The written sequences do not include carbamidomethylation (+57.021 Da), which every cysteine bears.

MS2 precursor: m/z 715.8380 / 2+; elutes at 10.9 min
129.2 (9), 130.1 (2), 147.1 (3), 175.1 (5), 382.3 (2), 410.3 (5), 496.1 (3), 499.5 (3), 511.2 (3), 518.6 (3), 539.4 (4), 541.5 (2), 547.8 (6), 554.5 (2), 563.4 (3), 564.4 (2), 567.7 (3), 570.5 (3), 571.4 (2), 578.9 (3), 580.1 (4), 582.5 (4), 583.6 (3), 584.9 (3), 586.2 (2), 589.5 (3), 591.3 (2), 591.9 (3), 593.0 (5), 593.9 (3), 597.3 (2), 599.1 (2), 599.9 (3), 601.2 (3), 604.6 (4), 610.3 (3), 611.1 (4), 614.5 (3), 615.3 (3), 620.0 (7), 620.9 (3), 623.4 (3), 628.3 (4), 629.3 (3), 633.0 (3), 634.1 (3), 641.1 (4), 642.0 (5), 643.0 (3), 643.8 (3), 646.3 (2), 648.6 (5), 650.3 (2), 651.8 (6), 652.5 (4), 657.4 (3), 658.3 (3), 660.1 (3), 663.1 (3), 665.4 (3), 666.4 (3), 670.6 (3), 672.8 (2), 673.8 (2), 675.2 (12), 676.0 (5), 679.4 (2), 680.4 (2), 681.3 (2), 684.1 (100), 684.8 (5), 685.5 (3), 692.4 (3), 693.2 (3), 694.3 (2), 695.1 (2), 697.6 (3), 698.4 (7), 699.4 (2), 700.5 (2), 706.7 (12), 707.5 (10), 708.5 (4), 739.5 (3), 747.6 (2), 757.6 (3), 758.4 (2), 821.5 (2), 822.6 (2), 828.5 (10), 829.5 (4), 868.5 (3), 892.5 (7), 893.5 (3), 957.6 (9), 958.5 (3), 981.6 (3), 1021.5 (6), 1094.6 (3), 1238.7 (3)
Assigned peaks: y1 175.1, y4 563.4, y5 692.4, y6 821.5, y7 892.5, y8 1021.5, b4 410.3, b5 539.4, b6 610.3, b7 739.5, b8 868.5, b9 981.6, y5-17 675.2, b11-18 1238.7, a4 382.3, prec-18^2+ 706.7, y5-17 isotope 676.0, y7 isotope 893.5
Best hit: KGSHEAEEIQM(ox)R
Confidence in the match: 0.99
PTMs: oxidation on M11; Error: -0.4 ppm; Intensity explained: 18%; Bond coverage: 7 of 11; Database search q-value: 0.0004; Protein match: Trifunctional enzyme subunit alpha, mitochondrial (A0A913Y906); Position in protein: 667-678; Precursor neutral mass: 1429.661 Da

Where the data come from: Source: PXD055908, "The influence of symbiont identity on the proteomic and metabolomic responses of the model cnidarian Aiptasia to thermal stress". The analysed material came from Exaiptasia diaphana. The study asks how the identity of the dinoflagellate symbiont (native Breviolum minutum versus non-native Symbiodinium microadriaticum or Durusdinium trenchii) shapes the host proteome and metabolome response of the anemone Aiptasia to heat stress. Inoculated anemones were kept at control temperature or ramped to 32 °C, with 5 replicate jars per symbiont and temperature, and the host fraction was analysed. Recorded for this sample: material: host tissue fraction (symbionts removed). The proteins had been digested by trypsin. Spectra were acquired by HCD fragmentation; the instrument was Orbitrap Fusion Lumos. Fragment masses are of low resolution, good to about 0.5 m/z.